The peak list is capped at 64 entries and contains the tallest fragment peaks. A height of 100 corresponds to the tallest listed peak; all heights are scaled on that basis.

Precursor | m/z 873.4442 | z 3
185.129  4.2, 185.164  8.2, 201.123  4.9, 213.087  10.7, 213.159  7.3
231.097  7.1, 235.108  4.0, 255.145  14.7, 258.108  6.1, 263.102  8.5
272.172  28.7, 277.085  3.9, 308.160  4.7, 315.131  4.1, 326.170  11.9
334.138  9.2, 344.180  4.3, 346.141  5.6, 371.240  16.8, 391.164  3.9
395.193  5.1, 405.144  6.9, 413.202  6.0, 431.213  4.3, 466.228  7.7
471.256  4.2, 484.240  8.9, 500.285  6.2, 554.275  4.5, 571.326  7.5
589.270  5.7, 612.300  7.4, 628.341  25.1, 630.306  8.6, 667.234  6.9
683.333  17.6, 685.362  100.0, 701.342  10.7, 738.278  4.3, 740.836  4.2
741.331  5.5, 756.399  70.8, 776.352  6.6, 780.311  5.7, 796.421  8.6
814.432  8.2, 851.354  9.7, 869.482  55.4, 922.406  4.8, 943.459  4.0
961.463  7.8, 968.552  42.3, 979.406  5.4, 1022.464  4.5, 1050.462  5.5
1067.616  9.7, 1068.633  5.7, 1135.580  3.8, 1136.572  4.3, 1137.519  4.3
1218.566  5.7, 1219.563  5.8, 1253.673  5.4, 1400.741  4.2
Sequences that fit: {"ETISAQALM[Oxidation]EQFDAVVLAGGAEVPR": "99%"}
Elemental formula: C113H184N30O39S
Precursor mass error: +1.9 ppm
Backbone bonds with an ion: 18 of 24
Taxon: Cupriavidus metallidurans
Observed mass: 2617.311 Da
Peaks accounted for:
- 272.172: y2
- 371.240: y3
- 500.285: y4
- 628.341: y6
- 685.362: y7
- 756.399: y8
- 869.482: y9
- 968.552: y10
- 1067.616: y11
- 1253.673: y13
- 1400.741: y14
- 231.097: b2
- 344.180: b3
- 431.213: b4
- 630.306: b6
- 701.342: b7
- 814.432: b8
- 961.463: b9
- 1218.566: b11
- 255.145: y2-NH3
- 213.087: b2-H2O
- 326.170: b3-H2O
- 413.202: b4-H2O
- 484.240: b5-H2O
- 612.300: b6-H2O
- 683.333: b7-H2O
- 796.421: b8-H2O
- 943.459: b9-H2O
- 185.129: int. AL
- 185.164: int. VL-CO
- 201.123: int. IS
- 213.159: int. VL
- 235.108: int. FD-CO
- 258.108: int. EQ
- 263.102: int. FD
- 277.085: int. M[Oxidation]E
- 315.131: int. GGAE
- 334.138: int. FDA
- 391.164: int. QFD
- 405.144: int. M[Oxidation]EQ
- 1219.563: b11 isotope

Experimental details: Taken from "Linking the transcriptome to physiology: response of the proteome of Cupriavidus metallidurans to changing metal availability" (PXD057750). Biological source: Cupriavidus metallidurans CH34. The sample: medium: Tris-buffered mineral salt medium with sodium gluconate. The proteins were cleaved with trypsin. Instrument used: Orbitrap Exploris 480. Fragmentation used: HCD.